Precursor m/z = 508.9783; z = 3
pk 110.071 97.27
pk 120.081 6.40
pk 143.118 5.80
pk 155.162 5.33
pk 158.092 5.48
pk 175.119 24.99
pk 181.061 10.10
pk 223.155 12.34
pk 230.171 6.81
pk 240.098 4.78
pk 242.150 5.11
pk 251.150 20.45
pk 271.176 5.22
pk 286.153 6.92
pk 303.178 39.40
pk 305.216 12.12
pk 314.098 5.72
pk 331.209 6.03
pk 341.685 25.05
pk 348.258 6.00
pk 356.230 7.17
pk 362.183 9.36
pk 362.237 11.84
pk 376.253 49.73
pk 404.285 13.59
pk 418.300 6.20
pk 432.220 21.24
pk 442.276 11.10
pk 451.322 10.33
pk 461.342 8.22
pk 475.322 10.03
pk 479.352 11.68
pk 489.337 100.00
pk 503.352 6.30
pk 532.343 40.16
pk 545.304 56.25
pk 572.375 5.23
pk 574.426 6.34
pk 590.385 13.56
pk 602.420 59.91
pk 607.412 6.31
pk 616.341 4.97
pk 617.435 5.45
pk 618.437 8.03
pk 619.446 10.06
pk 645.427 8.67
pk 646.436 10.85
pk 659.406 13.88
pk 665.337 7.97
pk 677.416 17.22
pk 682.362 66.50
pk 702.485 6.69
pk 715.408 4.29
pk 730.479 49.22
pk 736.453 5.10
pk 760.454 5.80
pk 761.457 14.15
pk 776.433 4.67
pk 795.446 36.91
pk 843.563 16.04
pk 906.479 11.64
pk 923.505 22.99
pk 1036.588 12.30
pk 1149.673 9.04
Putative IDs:
1) [TMTpro]-ALLQLHLEQR - 0.99
Modified residues: a TMTpro tag on the N-terminus; Elemental formula: C62[13C]7H118N18[15N]2O18; Theoretical neutral mass: 1523.9109 Da; Observed mass: 1523.913 Da
Peak annotations: [(110.071, "Imm-H"), (158.092, "y1-NH3+"), (175.119, "y1+"), (223.155, "int LH-CO"), (242.150, "int LQ"), (251.150, "int LH"), (286.153, "y2-NH3+"), (303.178, "y2+"), (305.216, "tag ion"), (341.685, "y5++"), (348.258, "a1+"), (376.253, "b1+"), (432.220, "y3+"), (461.342, "a2+"), (489.337, "b2+"), (545.304, "y4+"), (574.426, "a3+"), (602.420, "b3+"), (665.337, "y5-NH3+"), (682.362, "y5+"), (702.485, "a4+"), (730.479, "b4+"), (795.446, "y6+"), (843.563, "b5+"), (906.479, "y7-NH3+"), (923.505, "y7+"), (1036.588, "y8+"), (1149.673, "y9+")]

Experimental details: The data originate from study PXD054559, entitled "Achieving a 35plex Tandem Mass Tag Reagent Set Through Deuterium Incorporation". Sample source (organism): Homo sapiens. The sample: material: cells. The protease here was trypsin. Fragmentation: HCD.